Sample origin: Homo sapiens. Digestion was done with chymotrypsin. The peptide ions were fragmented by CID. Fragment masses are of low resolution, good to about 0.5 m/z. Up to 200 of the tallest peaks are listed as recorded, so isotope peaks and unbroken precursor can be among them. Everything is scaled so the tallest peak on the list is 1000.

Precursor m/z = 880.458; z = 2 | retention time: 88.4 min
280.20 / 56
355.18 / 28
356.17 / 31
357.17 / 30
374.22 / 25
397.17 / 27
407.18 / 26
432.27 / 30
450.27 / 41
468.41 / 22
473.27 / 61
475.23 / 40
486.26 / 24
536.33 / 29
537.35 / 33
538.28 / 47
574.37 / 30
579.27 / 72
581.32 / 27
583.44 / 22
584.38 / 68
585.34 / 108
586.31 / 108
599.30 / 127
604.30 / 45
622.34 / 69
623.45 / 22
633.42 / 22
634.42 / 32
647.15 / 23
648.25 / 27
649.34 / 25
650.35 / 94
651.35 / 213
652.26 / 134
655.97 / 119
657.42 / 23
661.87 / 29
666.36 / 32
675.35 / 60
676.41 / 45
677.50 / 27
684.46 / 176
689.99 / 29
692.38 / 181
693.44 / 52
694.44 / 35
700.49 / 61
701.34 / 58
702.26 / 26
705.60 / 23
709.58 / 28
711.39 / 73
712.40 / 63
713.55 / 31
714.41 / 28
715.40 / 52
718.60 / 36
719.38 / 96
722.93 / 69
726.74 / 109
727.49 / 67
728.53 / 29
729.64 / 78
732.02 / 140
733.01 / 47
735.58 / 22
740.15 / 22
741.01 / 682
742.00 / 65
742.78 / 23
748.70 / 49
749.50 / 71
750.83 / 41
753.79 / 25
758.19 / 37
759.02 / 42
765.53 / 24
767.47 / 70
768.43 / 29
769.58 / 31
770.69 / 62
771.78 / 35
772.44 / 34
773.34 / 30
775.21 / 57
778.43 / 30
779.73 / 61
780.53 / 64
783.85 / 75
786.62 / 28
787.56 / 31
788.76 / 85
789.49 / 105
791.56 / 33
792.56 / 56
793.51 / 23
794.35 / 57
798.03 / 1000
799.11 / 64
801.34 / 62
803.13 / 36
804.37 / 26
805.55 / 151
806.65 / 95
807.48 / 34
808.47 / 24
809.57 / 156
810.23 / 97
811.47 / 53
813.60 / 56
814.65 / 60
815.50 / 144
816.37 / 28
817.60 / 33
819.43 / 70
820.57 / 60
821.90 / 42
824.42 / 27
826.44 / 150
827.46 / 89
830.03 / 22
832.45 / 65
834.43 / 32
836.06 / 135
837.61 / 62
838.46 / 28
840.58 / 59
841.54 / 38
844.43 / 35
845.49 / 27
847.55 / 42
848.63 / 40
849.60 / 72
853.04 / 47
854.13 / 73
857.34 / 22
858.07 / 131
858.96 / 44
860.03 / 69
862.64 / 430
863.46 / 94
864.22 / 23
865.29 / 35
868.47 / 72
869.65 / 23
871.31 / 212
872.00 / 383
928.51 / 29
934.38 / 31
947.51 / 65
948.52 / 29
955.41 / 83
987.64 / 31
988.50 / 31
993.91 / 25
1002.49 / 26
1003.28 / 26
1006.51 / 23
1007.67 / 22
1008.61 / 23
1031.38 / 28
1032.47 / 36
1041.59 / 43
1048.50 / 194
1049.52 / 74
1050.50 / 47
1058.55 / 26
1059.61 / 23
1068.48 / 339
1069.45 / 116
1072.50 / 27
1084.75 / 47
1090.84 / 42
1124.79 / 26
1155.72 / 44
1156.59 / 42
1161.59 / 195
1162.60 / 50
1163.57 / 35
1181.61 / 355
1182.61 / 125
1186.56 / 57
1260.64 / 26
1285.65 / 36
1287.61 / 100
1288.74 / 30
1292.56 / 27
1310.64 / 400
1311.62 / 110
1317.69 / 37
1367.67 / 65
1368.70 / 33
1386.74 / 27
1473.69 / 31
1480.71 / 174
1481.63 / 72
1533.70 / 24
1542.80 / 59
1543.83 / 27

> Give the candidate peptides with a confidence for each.
#1 IITDGVITDLDETRQA [very strong]

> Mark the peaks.
374.22 y(3) +RQA
475.23 y(4) +T
604.30 y(5) +E
719.38 y(6) +D
832.45 y(7) +L
947.51 y(8) +D
1048.50 y(9) +T
1161.59 y(10) +I
1260.64 y(11) +V
1317.69 y(12) +G
1533.70 y(14) +TD
599.30 b(6)
928.51 b(9) +ITD
1041.59 b(10) +L
1285.65 b(12) +DE
1386.74 b(13) +T
1542.80 b(14) +R
836.06 b(15)(2+) +Q
586.31 y(5)-H2O
650.35 y(12)-H2O(2+)
684.46 a(7)
871.31 parent-H2O(2+)
948.52 y(8) iso1
1049.52 y(9) iso1
1162.60 y(10) iso1
1543.83 b(14) iso1